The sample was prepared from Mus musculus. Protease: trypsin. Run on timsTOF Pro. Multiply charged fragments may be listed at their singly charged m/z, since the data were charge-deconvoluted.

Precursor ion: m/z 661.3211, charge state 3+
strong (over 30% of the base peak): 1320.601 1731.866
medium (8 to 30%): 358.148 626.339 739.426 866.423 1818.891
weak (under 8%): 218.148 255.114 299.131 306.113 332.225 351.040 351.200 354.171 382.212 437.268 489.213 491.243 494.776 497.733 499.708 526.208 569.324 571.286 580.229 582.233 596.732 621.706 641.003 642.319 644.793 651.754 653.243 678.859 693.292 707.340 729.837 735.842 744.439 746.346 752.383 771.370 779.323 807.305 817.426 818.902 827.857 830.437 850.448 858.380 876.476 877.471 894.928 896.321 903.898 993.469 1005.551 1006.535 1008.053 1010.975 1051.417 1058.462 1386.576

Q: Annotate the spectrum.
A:
- y5, 569.324
- y6, 626.339
- y12-H2O^2, 678.859
- b12^2, 707.340
- b13^2, 735.842
- y7, 739.426
- y13^2, 752.383
- y15^2, 866.423
- y8, 876.476
- y15, 1731.866
- y16, 1818.891

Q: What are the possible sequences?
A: YSPMEQEIQHLGGVHTR, probability 0.99

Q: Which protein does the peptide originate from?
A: Uncharacterized protein C10orf120 homolog (Q8CDT9), residues 83 to 99 (other genes whose proteins hold it: 1).